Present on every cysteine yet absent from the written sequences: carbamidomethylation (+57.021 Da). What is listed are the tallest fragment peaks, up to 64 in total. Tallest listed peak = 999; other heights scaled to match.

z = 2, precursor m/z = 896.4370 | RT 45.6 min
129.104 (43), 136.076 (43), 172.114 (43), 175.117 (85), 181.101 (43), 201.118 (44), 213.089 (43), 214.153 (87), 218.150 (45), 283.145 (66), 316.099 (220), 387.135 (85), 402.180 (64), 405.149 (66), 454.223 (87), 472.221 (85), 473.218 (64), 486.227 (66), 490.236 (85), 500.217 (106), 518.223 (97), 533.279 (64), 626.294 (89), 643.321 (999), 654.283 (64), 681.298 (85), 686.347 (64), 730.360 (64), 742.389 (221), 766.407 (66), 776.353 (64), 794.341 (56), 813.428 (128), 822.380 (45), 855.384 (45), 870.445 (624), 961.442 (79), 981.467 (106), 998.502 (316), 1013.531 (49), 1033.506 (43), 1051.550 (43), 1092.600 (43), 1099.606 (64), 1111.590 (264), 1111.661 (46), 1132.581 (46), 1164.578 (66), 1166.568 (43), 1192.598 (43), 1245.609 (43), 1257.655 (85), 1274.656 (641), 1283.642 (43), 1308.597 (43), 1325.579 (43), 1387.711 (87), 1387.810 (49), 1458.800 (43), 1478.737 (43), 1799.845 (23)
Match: EGM[+15.9949]ALYLQGAVPANADR
Estimated confidence: near certain
PTMs: oxidation on M3 | Chemical formula: C76H122N22O26S | Theoretical neutral mass: 1790.8621 Da | Precursor mass error: -1.5 ppm | Share of listed intensity explained: 68% | Cleavages seen: 9 of 16 | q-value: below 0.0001 | Protein: Uncharacterized protein lgals4 isoform X3 (lgals4, A0A9R0BDJ3) | Protein's organism: Cyprinus carpio | Order not shown by the fragments: E1-A4, P12-D16
Peak assignments: 175.12: y1, 643.32: y6, 742.39: y7, 813.43: y8, 870.45: y9, 998.50: y10, 1111.59: y11, 1274.66: y12, 1387.71: y13, 405.15: b4, 518.22: b5, 681.30: b6, 626.29: y6-17, 981.47: y10-17, 316.10: b3-18, 387.14: b4-18, 500.22: b5-18, 776.35: b7-18, 961.44: b9-18, 490.24: a5, 136.08: imm. Y

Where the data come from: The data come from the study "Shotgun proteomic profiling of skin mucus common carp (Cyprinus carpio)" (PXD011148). This one is from Cyprinus carpio. Sample details: material: skin mucus; treatment: Ichthyophthirius multifiliis exposure by cohabitation; time: 1 day post-exposure; group: exposed 1 day. Digestion enzyme: trypsin. Tandem mass spectra were obtained on TripleTOF 5600.